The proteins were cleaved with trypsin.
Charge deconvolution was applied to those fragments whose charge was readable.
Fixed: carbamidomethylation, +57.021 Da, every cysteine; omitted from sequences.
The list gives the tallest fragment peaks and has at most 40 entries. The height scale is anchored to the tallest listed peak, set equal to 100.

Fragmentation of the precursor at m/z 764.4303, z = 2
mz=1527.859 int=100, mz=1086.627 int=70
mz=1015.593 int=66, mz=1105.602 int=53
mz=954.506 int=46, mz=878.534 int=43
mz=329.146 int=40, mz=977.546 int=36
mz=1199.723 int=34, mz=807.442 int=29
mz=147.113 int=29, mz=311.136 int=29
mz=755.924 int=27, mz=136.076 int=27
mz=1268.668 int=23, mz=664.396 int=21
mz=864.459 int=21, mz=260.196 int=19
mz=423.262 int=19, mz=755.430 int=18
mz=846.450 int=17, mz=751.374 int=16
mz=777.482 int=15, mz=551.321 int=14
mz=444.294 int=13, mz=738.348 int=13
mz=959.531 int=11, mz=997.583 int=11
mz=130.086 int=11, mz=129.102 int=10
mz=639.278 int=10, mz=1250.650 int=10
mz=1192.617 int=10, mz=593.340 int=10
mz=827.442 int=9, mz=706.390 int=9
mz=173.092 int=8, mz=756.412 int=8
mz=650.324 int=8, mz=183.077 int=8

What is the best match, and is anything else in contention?
EAQLAHTLLQYIK (prob. 99%)

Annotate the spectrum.
| m/z | ion |
|---|---|
| 1527.859 | precursor |
| 1086.627 | y9 |
| 1015.593 | y8 |
| 1105.602 | b10 |
| 878.534 | y7 |
| 329.146 | b3 |
| 977.546 | b9 |
| 1199.723 | y10 |
| 147.113 | y1 |
| 311.136 | b3-18 |
| 755.924 | precursor-17^2+ |
| 136.076 | imm Y |
| 1268.668 | b11 |
| 664.396 | y5 |
| 864.459 | b8 |
| 260.196 | y2 |
| 423.262 | y3 |
| 755.430 | precursor-18^2+ |
| 846.450 | b8-18 |
| 751.374 | b7 |
| 777.482 | y6 |
| 551.321 | y4 |
| 959.531 | b9-18 |
| 997.583 | y8-18 |
| 130.086 | y1-17 |
| 129.102 | y1-18 |
| 1250.650 | b11-18 |
| 173.092 | a2 |
| 650.324 | b6 |
| 183.077 | b2-18 |

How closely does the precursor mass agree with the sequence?
The calculated value is m/z 764.4301, and the resulting error is +0.2 ppm.

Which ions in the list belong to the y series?
y1, y2, y3, y4, y5, y6, y7, y8, y9 and y10.